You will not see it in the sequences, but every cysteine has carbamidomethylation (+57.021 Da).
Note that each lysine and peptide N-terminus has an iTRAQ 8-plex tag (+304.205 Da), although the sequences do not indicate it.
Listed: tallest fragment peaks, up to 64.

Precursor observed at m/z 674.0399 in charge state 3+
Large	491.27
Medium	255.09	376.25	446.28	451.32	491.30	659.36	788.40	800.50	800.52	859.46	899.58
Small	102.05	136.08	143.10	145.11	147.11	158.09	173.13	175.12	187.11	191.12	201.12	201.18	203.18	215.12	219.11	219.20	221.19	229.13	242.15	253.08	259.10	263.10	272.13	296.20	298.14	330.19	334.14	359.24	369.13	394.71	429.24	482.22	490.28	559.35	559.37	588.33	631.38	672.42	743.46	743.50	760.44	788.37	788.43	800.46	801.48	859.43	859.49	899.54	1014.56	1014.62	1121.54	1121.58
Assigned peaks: 175.12 y1 | 359.24 y3 | 446.28 y4 | 559.35 y5 | 800.50 y8 | 899.58 y9 | 376.25 b1 | 491.27 b2 | 588.33 b3 | 659.36 b4 | 788.40 b5 | 859.46 b6 | 1121.54 b8 | 158.09 y1-NH3 | 229.13 y2-NH3 | 429.24 y4-NH3 | 173.13 internal LS-CO | 191.12 internal AF-CO | 201.12 internal LS | 219.11 internal AF | 263.10 internal FD | 298.14 internal PAE | 102.05 Imm-E
Best match: ADPAEAFDVGAILSIAR
Chance of being right: 99%
PTMs: only the fixed ones
Theoretical neutral mass: 2019.0944 Da
Precursor error: +1.7 ppm
Matched intensity: 54%
Backbone bonds with an ion: 12 of 16
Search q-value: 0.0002
Taxon: Arachis hypogaea
Measured neutral mass: 2019.098 Da

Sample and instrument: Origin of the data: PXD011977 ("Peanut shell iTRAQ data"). This one is from Arachis hypogaea. Recorded for this sample: run type: fraction series; material: shell; extract: high-pH reversed-phase peptide fraction; itraq channels: mixed treatment conditions. The proteins were cleaved with trypsin. Recorded on TripleTOF 5600.